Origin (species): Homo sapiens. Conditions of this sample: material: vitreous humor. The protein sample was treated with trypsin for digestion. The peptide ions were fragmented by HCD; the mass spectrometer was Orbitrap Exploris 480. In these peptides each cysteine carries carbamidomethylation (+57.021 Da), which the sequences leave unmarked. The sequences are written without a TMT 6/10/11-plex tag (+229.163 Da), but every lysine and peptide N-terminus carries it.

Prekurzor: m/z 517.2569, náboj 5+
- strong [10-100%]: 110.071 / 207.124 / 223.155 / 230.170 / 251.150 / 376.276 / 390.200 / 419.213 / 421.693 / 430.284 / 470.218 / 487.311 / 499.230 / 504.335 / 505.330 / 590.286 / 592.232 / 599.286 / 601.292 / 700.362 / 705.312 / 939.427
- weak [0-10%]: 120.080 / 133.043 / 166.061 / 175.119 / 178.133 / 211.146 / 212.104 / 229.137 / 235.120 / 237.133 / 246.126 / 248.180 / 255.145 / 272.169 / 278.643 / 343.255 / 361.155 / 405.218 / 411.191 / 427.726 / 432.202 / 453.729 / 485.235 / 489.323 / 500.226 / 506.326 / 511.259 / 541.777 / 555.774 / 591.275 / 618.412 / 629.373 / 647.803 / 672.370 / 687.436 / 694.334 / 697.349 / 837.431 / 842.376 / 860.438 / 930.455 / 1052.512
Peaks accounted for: 175.119 (y1 +R), 272.169 (y2 +P), 432.202 (y3 +C), 592.232 (y4 +C), 705.312 (y5 +L), 842.376 (y6 +H), 421.693 (y6++), 939.427 (y7 +P), 470.218 (y7++), 1052.512 (y8 +I), 390.200 (b1 +C), 601.292 (b3 +PN), 700.362 (b4 +V), 837.431 (b5 +H), 419.213 (b5++), 499.230 (b6++ +C), 555.774 (b7++ +L), 599.286 (b8++ +S), 697.349 (b10++ +PV), 255.145 (y2-NH3), 590.286 (b8-H2O++), 672.370 (a4), 207.124 (int(PH-CO)), 211.146 (int(IP)), 212.104 (int(PN)), 223.155 (int(HI-CO)), 235.120 (int(PH)), 237.133 (int(VH)), 251.150 (int(HI)), 361.155 (int(CLS)), 110.071 (Imm-H), 133.043 (Imm-C(cam)), 230.170 (intact tag)
Potential peptides:
* CPNVHCLSPVHIPHLCCPR (0.99)
Mods: only the fixed ones; Precursor mass error: -0.3 ppm; Share of listed intensity explained: 72%; Bonds covered: 16 of 18; Source protein: Chordin-like protein 1 (CHRDL1, Q9BU40); Position in protein: 80-98; Protein's organism: Homo sapiens; Order not fixed by the main ion series: P2-N3, P9-V10